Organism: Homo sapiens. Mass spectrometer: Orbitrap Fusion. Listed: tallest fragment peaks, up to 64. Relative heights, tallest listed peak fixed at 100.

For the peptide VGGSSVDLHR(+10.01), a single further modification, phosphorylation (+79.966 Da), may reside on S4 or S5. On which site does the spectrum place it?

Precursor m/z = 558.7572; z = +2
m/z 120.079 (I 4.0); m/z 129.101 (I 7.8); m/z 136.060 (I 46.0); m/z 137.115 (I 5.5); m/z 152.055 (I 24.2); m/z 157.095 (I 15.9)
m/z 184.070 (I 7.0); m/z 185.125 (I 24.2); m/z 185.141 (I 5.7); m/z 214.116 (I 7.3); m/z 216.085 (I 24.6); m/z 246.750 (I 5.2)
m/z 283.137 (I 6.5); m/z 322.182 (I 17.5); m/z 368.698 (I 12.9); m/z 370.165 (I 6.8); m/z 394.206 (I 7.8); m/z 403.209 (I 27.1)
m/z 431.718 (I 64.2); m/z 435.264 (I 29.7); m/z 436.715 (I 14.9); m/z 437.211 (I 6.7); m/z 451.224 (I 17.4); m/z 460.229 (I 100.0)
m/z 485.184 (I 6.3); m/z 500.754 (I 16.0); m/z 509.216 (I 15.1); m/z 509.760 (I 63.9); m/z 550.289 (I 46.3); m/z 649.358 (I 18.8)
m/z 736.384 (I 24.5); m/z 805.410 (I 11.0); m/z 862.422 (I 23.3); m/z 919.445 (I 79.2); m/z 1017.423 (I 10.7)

The residue carrying it is S4: VGGS(+79.97)SVDLHR(+10.01). Fits S4, not S5: y6(2+) at 368.698 and y6 at 736.384.

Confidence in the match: 98%
Labelled peaks: 129.101 a2 | 157.095 b2 | 185.125 y1 | 214.116 b3 | 283.137 b4-H3PO4 | 322.182 y2 | 368.698 y6(2+) | 370.165 b5-H3PO4 | 403.209 y7-H3PO4(2+) | 431.718 y8-H3PO4(2+) | 435.264 y3 | 460.229 y9-H3PO4(2+) | 509.216 y9(2+) | 509.760 precursor-H3PO4(2+) | 550.289 y4 | 649.358 y5 | 736.384 y6 | 805.410 y7-H3PO4 | 862.422 y8-H3PO4 | 919.445 y9-H3PO4 | 1017.423 y9